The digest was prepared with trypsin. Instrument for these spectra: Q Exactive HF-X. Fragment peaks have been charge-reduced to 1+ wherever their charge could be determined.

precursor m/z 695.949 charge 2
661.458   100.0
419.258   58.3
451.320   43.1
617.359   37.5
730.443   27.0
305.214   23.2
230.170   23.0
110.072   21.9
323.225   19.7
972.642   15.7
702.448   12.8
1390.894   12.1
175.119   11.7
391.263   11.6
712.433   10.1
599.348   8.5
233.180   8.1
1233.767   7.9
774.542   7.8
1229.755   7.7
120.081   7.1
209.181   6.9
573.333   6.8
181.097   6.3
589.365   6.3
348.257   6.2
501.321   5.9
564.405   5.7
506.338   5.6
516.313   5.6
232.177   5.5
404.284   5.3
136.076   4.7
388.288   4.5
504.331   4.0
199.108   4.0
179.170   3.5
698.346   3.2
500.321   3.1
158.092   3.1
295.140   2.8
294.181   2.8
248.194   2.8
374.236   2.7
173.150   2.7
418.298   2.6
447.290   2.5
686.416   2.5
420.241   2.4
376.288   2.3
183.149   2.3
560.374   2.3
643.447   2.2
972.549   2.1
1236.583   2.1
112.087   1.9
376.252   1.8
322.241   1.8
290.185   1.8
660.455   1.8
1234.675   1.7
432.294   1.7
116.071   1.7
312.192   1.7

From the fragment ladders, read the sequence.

The uncharged mass of the precursor at m/z 695.949 (2+) is 1389.883 Da.

y series (read from the C-terminus; start 19.018, water plus a proton):
y1 451.320: +432.302 = K(+304.21)
y2 564.405: +113.085 = L/I
y3 661.458: +97.053 = P
y4 774.542: +113.084 = L/I
y6 972.642: +198.100 = a gap that may be P + T (this step gives no order)
MH+ minus the last y ion: 418.25 = N with the terminal +304.21

Stepping through the b ions from the N-terminus, beginning from a proton (1.007):
b1 419.258: +418.251 = N with the terminal +304.21
b2 516.313: +97.055 = P
b3 617.359: +101.046 = T
b4 730.443: +113.084 = L/I
Gap from the last b ion to MH+ - H2O: 642.44 = a gap, not read here

Spectrum assigned to [TMTpro]-NPTIPLK[TMTpro] (calc. 1389.884 Da). Telling L from I takes more than these masses.

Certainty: almost certain
Identified fragments: 181.097 -> internal-PT-H2O, 199.108 -> internal-PT, 294.181 -> internal-PTI-H2O, 305.214 -> whole tag, 312.192 -> internal-PTI, 391.263 -> a1, 419.258 -> b1, 451.320 -> y1, 516.313 -> b2, 564.405 -> y2, 589.365 -> a3, 599.348 -> b3-H2O, 617.359 -> b3, 643.447 -> y3-H2O, 661.458 -> y3, 702.448 -> a4, 712.433 -> b4-H2O, 730.443 -> b4, 774.542 -> y4, 972.642 -> y6, 1390.894 -> parent